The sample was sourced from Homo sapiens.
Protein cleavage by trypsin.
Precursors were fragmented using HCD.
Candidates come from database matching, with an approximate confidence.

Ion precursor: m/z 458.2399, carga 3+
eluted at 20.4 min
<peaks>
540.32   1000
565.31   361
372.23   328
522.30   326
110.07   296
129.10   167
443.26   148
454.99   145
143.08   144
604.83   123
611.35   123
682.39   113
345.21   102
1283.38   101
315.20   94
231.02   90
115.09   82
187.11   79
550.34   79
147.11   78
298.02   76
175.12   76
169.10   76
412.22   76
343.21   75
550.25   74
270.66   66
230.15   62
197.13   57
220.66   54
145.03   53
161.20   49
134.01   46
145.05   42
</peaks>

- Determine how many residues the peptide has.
  Number of residues: 16.

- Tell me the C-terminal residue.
  K, lysine.

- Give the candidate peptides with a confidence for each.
  AAVSSSSTAAPAGPAK [very high]

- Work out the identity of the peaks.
  * 540.32 = y6+
* 372.23 = y4+
* 129.10 = y1-H2O+
* 443.26 = y5+
* 143.08 = b2+
* 611.35 = y7+
* 682.39 = y8+
* 315.20 = y3+
* 115.09 = a2+
* 187.11 = int(VS)
* 147.11 = y1+
* 169.10 = int(AP)
* 270.66 = y6++

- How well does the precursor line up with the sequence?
  The calculated m/z is 458.2404, so the error is -1.1 ppm.

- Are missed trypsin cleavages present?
  No.

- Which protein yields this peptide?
  Protein FAM222A (FAM222A, Q5U5X8), residues 108 to 123.